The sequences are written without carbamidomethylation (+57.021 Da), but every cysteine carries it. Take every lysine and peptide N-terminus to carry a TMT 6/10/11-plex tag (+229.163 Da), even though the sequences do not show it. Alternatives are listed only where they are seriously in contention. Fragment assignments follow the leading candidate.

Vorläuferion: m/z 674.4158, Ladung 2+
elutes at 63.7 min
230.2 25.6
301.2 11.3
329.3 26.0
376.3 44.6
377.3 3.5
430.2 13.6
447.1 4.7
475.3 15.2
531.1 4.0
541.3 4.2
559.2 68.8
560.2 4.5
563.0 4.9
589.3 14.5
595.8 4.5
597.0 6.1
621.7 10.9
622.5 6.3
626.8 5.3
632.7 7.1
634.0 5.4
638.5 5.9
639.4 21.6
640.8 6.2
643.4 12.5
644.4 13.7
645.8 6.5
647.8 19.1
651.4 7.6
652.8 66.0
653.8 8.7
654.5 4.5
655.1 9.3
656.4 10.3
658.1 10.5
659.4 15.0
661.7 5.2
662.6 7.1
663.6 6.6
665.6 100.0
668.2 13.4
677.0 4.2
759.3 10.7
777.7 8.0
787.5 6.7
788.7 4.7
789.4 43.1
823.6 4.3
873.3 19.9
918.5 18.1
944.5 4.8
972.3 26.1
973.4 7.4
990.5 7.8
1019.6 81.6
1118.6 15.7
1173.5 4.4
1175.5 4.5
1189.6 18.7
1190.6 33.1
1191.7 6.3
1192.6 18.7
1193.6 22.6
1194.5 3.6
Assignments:
376.3	y1 +K
475.3	y2 +V
589.3	y3 +N
789.4	y5 +IS
918.5	y6 +E
1019.6	y7 +T
329.3	b1 +V
430.2	b2 +T
559.2	b3 +E
759.3	b5 +IS
873.3	b6 +N
659.4	y4-NH3
541.3	b3-H2O
654.5	b4-H2O
301.2	a1
944.5	a7
665.6	precursor-H2O²⁺
377.3	y1 isotope
560.2	b3 isotope
Call: VTEISNVK
Confidence: 0.99
Other possibilities: none found
Modified residues: only the fixed ones
Molecular formula: C54[13C]8H108N12[15N]2O18
Intensity explained: 50%
Protein: Docking protein 4 (Dok4, Q99KE3)
Protein's organism: Mus musculus
Order not fixed by the main ion series: I4-S5

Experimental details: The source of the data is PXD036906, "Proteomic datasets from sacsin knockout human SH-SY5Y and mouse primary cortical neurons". The specimen is from Mus musculus. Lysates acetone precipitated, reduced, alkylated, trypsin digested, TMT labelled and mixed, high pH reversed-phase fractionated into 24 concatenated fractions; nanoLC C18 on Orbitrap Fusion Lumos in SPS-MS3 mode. The enzyme used for digestion was trypsin. Fragmentation used: CID. Fragments were measured at unit resolution, so match them within 0.5 m/z.